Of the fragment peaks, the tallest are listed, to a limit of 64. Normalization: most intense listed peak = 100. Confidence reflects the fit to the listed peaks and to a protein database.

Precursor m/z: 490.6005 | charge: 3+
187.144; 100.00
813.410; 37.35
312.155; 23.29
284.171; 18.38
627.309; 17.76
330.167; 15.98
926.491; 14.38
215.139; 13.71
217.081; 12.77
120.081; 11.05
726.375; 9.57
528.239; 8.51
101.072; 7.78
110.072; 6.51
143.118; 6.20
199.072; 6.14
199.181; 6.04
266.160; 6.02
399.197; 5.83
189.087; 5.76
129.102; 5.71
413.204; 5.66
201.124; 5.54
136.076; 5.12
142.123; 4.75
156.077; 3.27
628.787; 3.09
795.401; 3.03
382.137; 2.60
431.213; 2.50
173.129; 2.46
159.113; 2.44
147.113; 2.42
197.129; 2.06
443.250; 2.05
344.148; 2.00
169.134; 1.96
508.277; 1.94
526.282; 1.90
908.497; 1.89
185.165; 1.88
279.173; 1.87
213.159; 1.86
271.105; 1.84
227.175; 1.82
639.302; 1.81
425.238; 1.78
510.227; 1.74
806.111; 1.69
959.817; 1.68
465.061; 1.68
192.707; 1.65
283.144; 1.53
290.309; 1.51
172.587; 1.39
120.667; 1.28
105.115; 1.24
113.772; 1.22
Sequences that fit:
1. TIDTLLSVVEDHK | firm, 99%
Elemental formula: C64H108N16O23
Explained intensity: 82%
Source protein: Importin-7 (IPO7, O95373)
Protein positions: 614-626
Taxon: Homo sapiens
Measured neutral mass: 1468.780 Da
Peaks accounted for: {"187.14": "a(2)", "813.41": "y(7)", "312.16": "b(3)-H2O", "284.17": "y(2)", "627.31": "y(5)", "330.17": "b(3)", "926.49": "y(8)", "215.14": "b(2)", "217.08": "internal DT", "726.38": "y(6)", "528.24": "y(4)", "110.07": "immonium H", "199.07": "internal DT-H2O", "199.18": "internal LL-CO", "266.16": "y(2)-H2O", "399.20": "y(3)", "189.09": "internal DT-CO", "129.10": "y(1)-H2O", "413.20": "b(4)-H2O", "201.12": "internal LS", "795.40": "y(7)-H2O", "382.14": "internal EDH", "431.21": "b(4)", "173.13": "internal LS-CO", "147.11": "y(1)", "197.13": "b(2)-H2O", "443.25": "internal IDTL", "526.28": "b(5)-H2O", "227.18": "internal LL", "510.23": "y(4)-H2O"}

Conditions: Sample organism: Homo sapiens. Recorded for this sample: material: formalin-fixed paraffin-embedded tumor tissue; clinical group: diffuse large B-cell lymphoma; mixed: patient tumor and super-SILAC cell line standard; extract: tryptic peptides, strong anion exchange fractionation. Frag. method: HCD.